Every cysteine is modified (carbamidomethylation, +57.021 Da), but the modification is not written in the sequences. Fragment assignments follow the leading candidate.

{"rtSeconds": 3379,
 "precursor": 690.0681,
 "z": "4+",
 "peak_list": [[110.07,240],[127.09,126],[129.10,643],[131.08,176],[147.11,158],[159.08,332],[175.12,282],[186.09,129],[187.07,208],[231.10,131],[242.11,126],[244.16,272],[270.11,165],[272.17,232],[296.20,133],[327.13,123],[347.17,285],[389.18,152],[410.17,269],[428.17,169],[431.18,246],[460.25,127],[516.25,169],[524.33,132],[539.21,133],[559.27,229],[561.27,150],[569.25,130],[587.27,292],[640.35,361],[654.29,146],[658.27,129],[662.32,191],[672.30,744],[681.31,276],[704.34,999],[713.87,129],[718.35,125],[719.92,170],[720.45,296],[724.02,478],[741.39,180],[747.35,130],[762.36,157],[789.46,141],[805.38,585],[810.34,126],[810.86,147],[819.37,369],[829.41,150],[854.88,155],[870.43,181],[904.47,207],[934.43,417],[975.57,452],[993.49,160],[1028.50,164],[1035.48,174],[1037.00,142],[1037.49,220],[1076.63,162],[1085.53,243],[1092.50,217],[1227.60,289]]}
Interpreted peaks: 147.11 = y1 +K, 789.46 = y7, 713.87 = y12(2+), 993.49 = y17(2+), 1037.00 = y18(2+) +S, 1085.53 = y19(2+) +P, 724.02 = y19(3+), 762.36 = y20(3+) +D, 805.38 = y21(3+) +E, 159.08 = b2 +TG, 129.10 = y1-H2O, 1028.50 = y18-NH3(2+), 270.11 = b3-NH3, 327.13 = b4-NH3, 131.08 = a2, 110.07 = imm(H)
Best candidate: TGQGEDPSSDELDKEQHDVTNATRK
Estimated confidence: probable
Lower-ranked matches: -
PTMs: none | Error: -1.9 ppm | Intensity explained: 27% | Protein match: E3 UFM1-protein ligase 1 (Ufl1, Q8CCJ3) | Residues: 745-769 | Organism: Mus musculus

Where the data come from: The analysed material came from Mus musculus. Enzymatic digestion was performed using trypsin. Fragment spectra were generated by HCD and measured on Orbitrap Exploris 480.